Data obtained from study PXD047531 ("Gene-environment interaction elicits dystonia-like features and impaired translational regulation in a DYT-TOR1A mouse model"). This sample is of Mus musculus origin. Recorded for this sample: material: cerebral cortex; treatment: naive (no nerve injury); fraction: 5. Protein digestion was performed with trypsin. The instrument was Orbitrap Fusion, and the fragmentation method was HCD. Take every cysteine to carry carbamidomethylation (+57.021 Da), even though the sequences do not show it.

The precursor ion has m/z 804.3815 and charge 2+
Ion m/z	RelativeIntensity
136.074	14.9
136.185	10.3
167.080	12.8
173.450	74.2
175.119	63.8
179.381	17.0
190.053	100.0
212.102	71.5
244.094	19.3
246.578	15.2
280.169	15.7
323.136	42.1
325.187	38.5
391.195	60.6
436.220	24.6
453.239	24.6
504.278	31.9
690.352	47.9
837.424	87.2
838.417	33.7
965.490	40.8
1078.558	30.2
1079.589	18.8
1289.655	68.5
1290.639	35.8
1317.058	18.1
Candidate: (ac)-M(ox)EPNLQFWISER
Confidence: 0.99
Protein: Sideroflexin-4 (Sfxn4, Q925N1)
Position in protein: 1-12
Protein's organism: Mus musculus
Measured neutral mass: 1606.748 Da
Order not shown by the fragments: P3-N4, S10-E11
Peak identities:
y1 175.119
b1 190.053
internal-PN 212.102
internal-PNL 325.187
y3 391.195
y4 504.278
y5 690.352
y6 837.424
y7 965.490
y8 1078.558
y10 1289.655